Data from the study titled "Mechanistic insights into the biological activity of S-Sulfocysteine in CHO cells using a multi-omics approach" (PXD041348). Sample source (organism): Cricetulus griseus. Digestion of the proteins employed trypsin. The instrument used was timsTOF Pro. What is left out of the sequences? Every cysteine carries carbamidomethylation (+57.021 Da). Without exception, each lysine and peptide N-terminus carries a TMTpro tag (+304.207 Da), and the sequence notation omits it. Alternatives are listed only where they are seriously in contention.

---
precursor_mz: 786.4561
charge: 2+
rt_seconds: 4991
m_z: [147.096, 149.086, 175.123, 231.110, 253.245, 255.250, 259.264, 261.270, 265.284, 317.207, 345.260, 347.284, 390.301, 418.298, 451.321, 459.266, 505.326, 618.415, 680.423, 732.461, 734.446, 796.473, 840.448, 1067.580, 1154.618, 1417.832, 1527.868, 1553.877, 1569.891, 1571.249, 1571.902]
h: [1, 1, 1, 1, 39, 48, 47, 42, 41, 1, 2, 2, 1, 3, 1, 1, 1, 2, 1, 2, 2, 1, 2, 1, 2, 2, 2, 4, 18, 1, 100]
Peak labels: 451.321 y1 | 680.423 y3 | 840.448 y4 | 1067.580 y6 | 1154.618 y7 | 418.298 b1 | 505.326 b2 | 618.415 b3 | 732.461 b4 | 390.301 a1 | 1571.902 precursor
Proposed sequence: ISLNCTQK (confidence 90%)
Modified residues: only the fixed ones
Formula: C55[13C]14H120N14[15N]4O20S
Calculated mass: 1570.8998 Da
Share of listed intensity explained: 31%
Bond coverage: 6 of 7
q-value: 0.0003
Neutral mass: 1570.898 Da
Residues whose order the peaks leave open: T6-Q7